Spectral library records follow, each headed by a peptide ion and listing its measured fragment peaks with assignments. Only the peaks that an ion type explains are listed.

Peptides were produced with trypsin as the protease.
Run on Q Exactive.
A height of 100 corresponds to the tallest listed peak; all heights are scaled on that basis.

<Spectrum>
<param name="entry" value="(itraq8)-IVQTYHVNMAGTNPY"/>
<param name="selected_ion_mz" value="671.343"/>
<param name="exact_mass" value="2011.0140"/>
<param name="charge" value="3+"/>
<MZ>101.071 110.071 136.075 159.076 182.080 212.102 216.097 237.134 246.090 279.133 305.209 418.292 517.361 523.797 573.332 630.352 645.416 695.874 728.456 731.381 746.462 759.904 881.530 891.505 909.533 1046.578</MZ>
<intensity>4 80 40 3 3 4 3 3 3 100 16 35 16 47 18 61 11 14 7 4 10 3 3 7 29 4</intensity>
<ann>"imm. Q" "imm. H" "imm. Y" "int(GT)" "y1" "int(NP)" "int(TN)" "int(HV)" "int(NM)" "y2" "cleaved tag" "b1" "b2" "b6(2+)" "b7(2+)" "b8(2+)" "b3" "b9(2+)" "b4-18" "b10(2+)" "b4" "b11(2+)" "a5" "b5-18" "b5" "b6"</ann>
</Spectrum>
Probability correct: 0.99

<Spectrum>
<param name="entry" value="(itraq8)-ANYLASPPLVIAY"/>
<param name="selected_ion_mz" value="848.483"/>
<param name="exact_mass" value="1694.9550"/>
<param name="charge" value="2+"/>
<MZ>136.075 157.133 182.081 183.148 185.128 195.113 211.143 253.117 282.144 308.195 310.211 376.245 395.226 407.265 490.283 520.343 625.355 653.353 766.431 772.468 809.473 837.471 906.489 924.503 1231.683</MZ>
<intensity>24 16 23 7 17 5 8 19 5 64 5 31 14 48 22 5 16 58 50 5 5 68 83 100 19</intensity>
<ann>"imm. Y" "int(LA-28)" "y1" "int(PL-28)" "int(LA)" "int(PP)" "int(PL)" "y2" "int(SPP)" "int(PPL)" "int(PLV)" "b1" "int(SPPL)" "int(PPLV)" "b2" "int(PPLVI)" "a3" "b3" "b4" "y7" "a5" "b5" "b6-18" "b6" "b9"</ann>
</Spectrum>
Probability correct: 0.99

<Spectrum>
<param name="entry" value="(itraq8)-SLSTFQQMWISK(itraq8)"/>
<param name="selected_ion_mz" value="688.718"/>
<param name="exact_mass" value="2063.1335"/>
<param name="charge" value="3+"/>
<MZ>101.071 104.053 159.091 257.124 276.134 290.132 305.211 318.126 392.243 451.314 477.331 484.771 487.317 505.327 538.349 548.800 574.347 592.362 651.431 675.398 693.403 812.476 822.460 837.508 840.478 968.538 1096.592 1227.628</MZ>
<intensity>24 14 89 10 13 10 5 12 17 22 5 4 4 16 100 9 11 20 41 27 38 3 6 27 23 23 25 5</intensity>
<ann>"imm. Q" "imm. M" "imm. W" "int(QQ)" "int(FQ)" "int(MW-28)" "cleaved tag" "int(MW)" "b1" "y1" "a2" "y5(2+)" "b2-18" "b2" "y2" "y6(2+)" "b3-18" "b3" "y3" "b4-18" "b4" "a5" "b5-18" "y4" "b5" "b6" "b7" "b8"</ann>
</Spectrum>
Probability correct: 0.99

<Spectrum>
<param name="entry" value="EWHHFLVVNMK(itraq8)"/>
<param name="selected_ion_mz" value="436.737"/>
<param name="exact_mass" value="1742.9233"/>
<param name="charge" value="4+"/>
<MZ>102.055 104.053 110.071 159.091 305.209 425.702 451.314 453.185 572.234 582.366 590.240 719.296 737.312 832.381 850.393 949.463</MZ>
<intensity>17 54 64 16 29 16 100 18 12 5 7 15 18 15 16 11</intensity>
<ann>"a1" "imm. M" "imm. H" "imm. W" "cleaved tag" "b6(2+)" "y1" "b3" "b4-18" "y2" "b4" "b5-18" "b5" "b6-18" "b6" "b7"</ann>
</Spectrum>
Probability correct: 0.99

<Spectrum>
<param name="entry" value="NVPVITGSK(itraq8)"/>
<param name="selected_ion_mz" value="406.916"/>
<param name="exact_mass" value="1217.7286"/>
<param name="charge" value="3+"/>
<MZ>186.124 214.118 226.160 269.676 289.181 305.209 310.212 311.172 410.241 451.315 538.347 577.356 595.365 678.402 696.413 809.495</MZ>
<intensity>100 17 6 3 5 19 13 5 5 93 13 6 20 7 14 8</intensity>
<ann>"a2" "b2" "y1(2+)" "y2(2+)" "y3-18(2+)" "cleaved tag" "int(PVI)" "b3" "b4" "y1" "y2" "y3-18" "y3" "y4-18" "y4" "y5"</ann>
</Spectrum>
Probability correct: 0.99